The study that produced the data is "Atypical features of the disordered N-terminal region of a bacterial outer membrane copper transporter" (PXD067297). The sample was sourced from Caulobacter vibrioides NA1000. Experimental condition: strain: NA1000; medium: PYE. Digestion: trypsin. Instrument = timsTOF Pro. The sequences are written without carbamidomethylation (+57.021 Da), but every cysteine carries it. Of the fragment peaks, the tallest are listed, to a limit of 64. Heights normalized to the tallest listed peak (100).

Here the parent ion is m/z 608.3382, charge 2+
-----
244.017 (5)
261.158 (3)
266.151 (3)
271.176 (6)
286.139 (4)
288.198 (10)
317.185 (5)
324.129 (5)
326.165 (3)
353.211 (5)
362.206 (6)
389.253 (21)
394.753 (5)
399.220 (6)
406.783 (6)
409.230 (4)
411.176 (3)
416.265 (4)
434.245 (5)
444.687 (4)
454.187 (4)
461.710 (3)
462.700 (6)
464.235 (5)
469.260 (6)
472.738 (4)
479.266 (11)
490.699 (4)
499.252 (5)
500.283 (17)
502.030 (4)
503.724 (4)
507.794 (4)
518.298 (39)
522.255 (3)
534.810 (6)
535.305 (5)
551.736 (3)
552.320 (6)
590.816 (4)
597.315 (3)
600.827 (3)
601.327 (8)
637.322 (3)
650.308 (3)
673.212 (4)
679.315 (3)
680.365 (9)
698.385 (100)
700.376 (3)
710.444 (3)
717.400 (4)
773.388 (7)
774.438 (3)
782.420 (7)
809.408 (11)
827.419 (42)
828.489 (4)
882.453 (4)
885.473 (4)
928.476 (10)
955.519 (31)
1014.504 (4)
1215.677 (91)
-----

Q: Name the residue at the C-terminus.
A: Arginine, written R.

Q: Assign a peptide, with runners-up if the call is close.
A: FLKEPTPDIR
Assignment confidence: very strong

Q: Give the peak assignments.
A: b2 at 261.16 | y2-NH3 at 271.18 | y2 at 288.20 | b3 at 389.25 | y8-H2O(2+) at 469.26 | y4 at 500.28 | b4 at 518.30 | y9(2+) at 534.81 | y5 at 601.33 | y6-H2O at 680.37 | y6 at 698.39 | y7-H2O at 809.41 | y7 at 827.42 | b8 at 928.48 | y8 at 955.52 | precursor at 1215.68